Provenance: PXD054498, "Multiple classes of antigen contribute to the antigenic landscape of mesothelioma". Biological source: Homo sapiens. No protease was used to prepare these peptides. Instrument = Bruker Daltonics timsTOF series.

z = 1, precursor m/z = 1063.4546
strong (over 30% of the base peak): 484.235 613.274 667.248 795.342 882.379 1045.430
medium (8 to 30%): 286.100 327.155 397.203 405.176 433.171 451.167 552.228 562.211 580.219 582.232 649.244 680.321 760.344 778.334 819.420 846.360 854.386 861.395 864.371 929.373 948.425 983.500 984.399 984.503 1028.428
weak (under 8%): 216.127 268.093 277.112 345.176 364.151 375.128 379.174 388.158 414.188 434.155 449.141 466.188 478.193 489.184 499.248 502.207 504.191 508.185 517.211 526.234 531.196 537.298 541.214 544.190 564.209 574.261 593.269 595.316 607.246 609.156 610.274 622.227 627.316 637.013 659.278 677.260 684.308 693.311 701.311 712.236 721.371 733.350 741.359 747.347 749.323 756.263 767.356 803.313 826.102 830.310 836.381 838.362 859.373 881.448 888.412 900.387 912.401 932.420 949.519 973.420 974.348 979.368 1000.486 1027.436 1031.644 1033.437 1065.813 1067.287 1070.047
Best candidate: DSTFESKSY
Estimated confidence: 0.99
Also possible: none
Modified residues: none
Elemental formula: C46H66N10O19
Share of listed intensity explained: 56%
Backbone bonds with an ion: 8 of 8
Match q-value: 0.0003
Order not fixed by the main ion series: none
Fragment assignments: 882.379 -> b8 | 1045.430 -> precursor-H2O | 484.235 -> y4 | 667.248 -> b6 | 795.342 -> b7 | 613.274 -> y5 | 948.425 -> y8 | 864.371 -> b8-H2O | 580.219 -> b5 | 649.244 -> b6-H2O | 433.171 -> b4-H2O | 760.344 -> y6 | 562.211 -> b5-H2O | 397.203 -> y3 | 854.386 -> a8 | 552.228 -> a5 | 861.395 -> y7 | 277.112 -> internal FE | 767.356 -> a7 | 345.176 -> internal ESK | 364.151 -> internal FES